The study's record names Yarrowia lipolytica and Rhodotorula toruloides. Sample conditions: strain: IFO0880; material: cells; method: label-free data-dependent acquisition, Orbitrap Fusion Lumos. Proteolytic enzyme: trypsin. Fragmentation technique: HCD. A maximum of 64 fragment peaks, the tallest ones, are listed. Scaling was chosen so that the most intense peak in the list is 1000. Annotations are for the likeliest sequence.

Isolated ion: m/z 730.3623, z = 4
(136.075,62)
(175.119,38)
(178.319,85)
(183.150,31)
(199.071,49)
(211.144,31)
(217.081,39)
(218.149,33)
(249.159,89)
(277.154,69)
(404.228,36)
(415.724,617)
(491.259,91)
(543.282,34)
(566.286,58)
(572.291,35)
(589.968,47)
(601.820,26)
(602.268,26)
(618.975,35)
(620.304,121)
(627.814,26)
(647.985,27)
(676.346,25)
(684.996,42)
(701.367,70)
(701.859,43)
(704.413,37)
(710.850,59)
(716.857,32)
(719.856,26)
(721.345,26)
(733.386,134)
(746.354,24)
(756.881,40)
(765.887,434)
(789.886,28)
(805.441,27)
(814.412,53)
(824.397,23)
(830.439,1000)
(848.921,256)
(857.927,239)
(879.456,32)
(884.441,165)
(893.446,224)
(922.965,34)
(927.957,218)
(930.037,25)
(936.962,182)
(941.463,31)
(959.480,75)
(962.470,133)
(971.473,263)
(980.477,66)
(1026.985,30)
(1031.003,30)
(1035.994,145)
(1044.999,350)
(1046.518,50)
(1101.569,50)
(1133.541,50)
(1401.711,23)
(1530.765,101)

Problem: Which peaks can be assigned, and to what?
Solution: 830.439 [y7], 415.724 [y7++], 765.887 [b13++], 1044.999 [b19++], 971.473 [b18-H2O++], 848.921 [b15-H2O++], 857.927 [b15++], 893.446 [b16++], 927.957 [b17-H2O++], 936.962 [b17++], 884.441 [b16-H2O++], 1035.994 [b19-H2O++], 733.386 [y6], 620.304 [y5], 1530.765 [b13], 491.259 [y4], 249.159 [a2], 959.480 [y8], 701.367 [b12++], 277.154 [b2], 980.477 [b18++], 136.075 [imm. Y], 814.412 [b14++], 1133.541 [y10], 1046.518 [y9], 1101.569 [b9], 199.071 [internal SE-H2O], 756.881 [b13-H2O++], 217.081 [internal SE], 704.413 [b6], 404.228 [y3], 572.291 [b15+++], 543.282 [b14+++], 218.149 [y2], 211.144 [internal PL], 183.150 [internal PL-CO], 941.463 [y8-H2O], 601.820 [b10++], 1401.711 [b12]

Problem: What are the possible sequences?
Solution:
  YLASIRPYHTAQEPSASSEPLESWAK 0.99

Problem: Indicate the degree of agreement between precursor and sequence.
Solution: The m/z calculates to 730.3634, so the error is -1.6 ppm.

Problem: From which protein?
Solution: Nucleolar GTP-binding protein 2 (FGENESH: predicted gene_5.436, A0A0K3CET4, Rhodotorula toruloides), residues 845 to 870; number of other genes with the same peptide: 1.

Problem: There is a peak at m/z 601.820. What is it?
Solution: The m/z 601.820 peak is b10++, meaning the first 10 residues (YLASIRPYHT), charge 2+.

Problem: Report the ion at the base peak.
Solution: m/z 830.439 represents y7, namely the last 7 residues (PLESWAK), charge 1+.